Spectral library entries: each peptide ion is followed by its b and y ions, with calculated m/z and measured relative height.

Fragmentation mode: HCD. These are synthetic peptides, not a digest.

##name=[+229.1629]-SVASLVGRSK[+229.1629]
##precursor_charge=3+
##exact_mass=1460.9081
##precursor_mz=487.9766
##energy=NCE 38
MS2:
* 317.2022 -> 2 b1;
* 376.2757 -> 7 y1;
* 416.2707 -> 1 b2;
* 463.3078 -> 7 y2;
* 487.3078 -> 23 b3;
* 488.3111 -> 100 y7(2+);
* 500.3111 -> 2 b8(2+);
* 523.8296 -> 2 y8(2+);
* 543.8271 -> 1 b9(2+);
* 573.3638 -> 3 y9(2+);
* 574.3398 -> 9 b4;
* 687.4238 -> 7 b5;
* 786.4922 -> 1 b6

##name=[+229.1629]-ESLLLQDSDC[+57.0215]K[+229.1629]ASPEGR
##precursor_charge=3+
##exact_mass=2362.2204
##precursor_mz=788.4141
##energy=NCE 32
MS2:
* 175.1190 -> 12 y1;
* 232.1404 -> 49 y2;
* 359.2128 -> 20 b1;
* 446.2448 -> 12 b2;
* 458.2358 -> 16 y4;
* 487.2850 -> 5 y7(2+);
* 545.2678 -> 10 y5;
* 559.3289 -> 23 b3;
* 567.3004 -> 93 y8(2+);
* 616.3049 -> 11 y6;
* 624.8138 -> 5 y9(2+);
* 668.3298 -> 100 y10(2+);
* 672.4130 -> 40 b4;
* 725.8433 -> 9 y11(2+);
* 785.4970 -> 23 b5;
* 789.8726 -> 10 y12(2+);
* 846.4147 -> 14 y13(2+);
* 874.4687 -> 11 b11(2+);
* 902.9567 -> 11 y14(2+);
* 909.9872 -> 17 b12(2+);
* 913.5556 -> 8 b6;
* 953.5032 -> 24 b13(2+);
* 959.4987 -> 7 y15(2+);
* 1003.0147 -> 22 y16(2+);
* 1028.5825 -> 40 b7;
* 1066.5509 -> 27 b15(2+);
* 1095.0616 -> 18 b16(2+);
* 1115.6146 -> 2 b8;
* 1133.5935 -> 6 y8;
* 1230.6415 -> 27 b9;
* 1248.6204 -> 2 y9;
* 1335.6525 -> 4 y10;
* 1390.6721 -> 2 b10;
* 1450.6793 -> 3 y11;
* 1578.7379 -> 2 y12;
* 1691.8220 -> 2 y13

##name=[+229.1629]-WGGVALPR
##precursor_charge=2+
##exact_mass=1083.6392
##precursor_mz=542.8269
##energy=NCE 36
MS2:
* 175.1190 -> 23 y1;
* 272.1717 -> 18 y2;
* 385.2558 -> 3 y3;
* 416.2495 -> 13 b1;
* 456.2929 -> 5 y4;
* 473.2710 -> 4 b2;
* 530.2924 -> 18 b3;
* 612.3828 -> 6 y6;
* 629.3608 -> 53 b4;
* 669.4042 -> 47 y7;
* 700.3979 -> 100 b5;
* 813.4821 -> 47 b6

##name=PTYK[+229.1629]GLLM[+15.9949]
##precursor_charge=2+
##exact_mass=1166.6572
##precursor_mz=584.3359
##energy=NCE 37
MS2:
* 166.0532 -> 100 y1;
* 199.1077 -> 45 b2;
* 279.1373 -> 60 y2;
* 360.2181 -> 45 b4(2+);
* 362.1711 -> 4 b3;
* 388.7289 -> 31 b5(2+);
* 392.2214 -> 3 y3;
* 445.2709 -> 13 b6(2+);
* 501.8129 -> 4 b7(2+);
* 719.4290 -> 42 b4;
* 776.4504 -> 55 b5;
* 806.5007 -> 12 y5;
* 889.5345 -> 53 b6;
* 969.5640 -> 13 y6;
* 1002.6185 -> 10 b7;
* 1070.6117 -> 12 y7

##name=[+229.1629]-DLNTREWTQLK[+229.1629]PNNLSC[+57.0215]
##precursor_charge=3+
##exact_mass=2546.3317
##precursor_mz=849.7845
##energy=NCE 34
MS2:
* 179.0485 -> 88 y1;
* 266.0805 -> 88 y2;
* 345.1971 -> 100 b1;
* 415.2401 -> 37 b5(2+);
* 458.2812 -> 25 b2;
* 479.7614 -> 31 b6(2+);
* 572.3242 -> 31 b3;
* 572.8011 -> 12 b7(2+);
* 623.3249 -> 12 b8(2+);
* 673.3718 -> 25 b4;
* 704.3032 -> 81 y6;
* 743.8962 -> 25 b10(2+);
* 922.5251 -> 56 b11(2+);
* 958.5155 -> 6 b6;
* 988.5147 -> 6 y14(2+);
* 1028.0730 -> 12 b13(2+);
* 1045.5361 -> 6 y15(2+);
* 1061.5610 -> 25 y7;
* 1085.0945 -> 31 b14(2+);
* 1102.0782 -> 31 y16(2+);
* 1141.6365 -> 6 b15(2+);
* 1174.6451 -> 12 y8;
* 1302.7037 -> 6 y9;
* 1486.7852 -> 12 b10

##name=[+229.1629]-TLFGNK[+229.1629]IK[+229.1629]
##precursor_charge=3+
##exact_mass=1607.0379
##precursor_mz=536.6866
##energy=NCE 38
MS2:
* 331.2179 -> 80 b1;
* 376.2757 -> 100 y1;
* 423.8125 -> 18 y3(2+);
* 444.3019 -> 49 b2;
* 480.8340 -> 15 y4(2+);
* 489.3598 -> 41 y2;
* 509.3447 -> 57 y5(2+);
* 560.3500 -> 49 b6(2+);
* 582.8789 -> 78 y6(2+);
* 591.3704 -> 23 b3;
* 616.8920 -> 31 b7(2+);
* 639.4209 -> 71 y7(2+);
* 648.3918 -> 16 b4;
* 762.4348 -> 8 b5;
* 846.6177 -> 2 y3;
* 1017.6821 -> 8 y5;
* 1119.6926 -> 3 b6;
* 1164.7505 -> 3 y6

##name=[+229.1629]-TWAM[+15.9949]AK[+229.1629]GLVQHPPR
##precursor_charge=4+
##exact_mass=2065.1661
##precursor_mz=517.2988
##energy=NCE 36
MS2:
* 175.1190 -> 19 y1;
* 185.1159 -> 4 y3(2+);
* 253.6453 -> 3 y4(2+);
* 272.1717 -> 4 y2;
* 317.6746 -> 1 y5(2+);
* 331.2179 -> 2 b1;
* 369.2245 -> 29 y3;
* 452.2616 -> 1 y8(2+);
* 506.2834 -> 12 y4;
* 517.2972 -> 100 b2;
* 582.3360 -> 4 b6(2+);
* 588.3343 -> 9 b3;
* 610.8467 -> 13 b7(2+);
* 630.8906 -> 1 y9(2+);
* 634.3420 -> 8 y5;
* 666.4091 -> 3 y10(2+);
* 667.3887 -> 11 b8(2+);
* 716.9230 -> 6 b9(2+);
* 733.4104 -> 4 y6;
* 735.3697 -> 1 b4;
* 780.9523 -> 7 b10(2+);
* 903.5159 -> 2 y8

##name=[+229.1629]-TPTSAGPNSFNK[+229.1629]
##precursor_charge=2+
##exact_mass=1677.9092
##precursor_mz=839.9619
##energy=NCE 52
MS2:
* 331.2179 -> 100 b1;
* 376.2757 -> 39 y1;
* 428.2707 -> 2 b2;
* 490.3187 -> 25 y2;
* 529.3184 -> 12 b3;
* 616.3503 -> 14 b4;
* 637.3871 -> 9 y3;
* 687.3875 -> 6 b5;
* 724.4191 -> 8 y4;
* 744.4089 -> 6 b6;
* 935.5148 -> 2 y6;
* 955.5046 -> 1 b8;
* 992.5363 -> 1 y7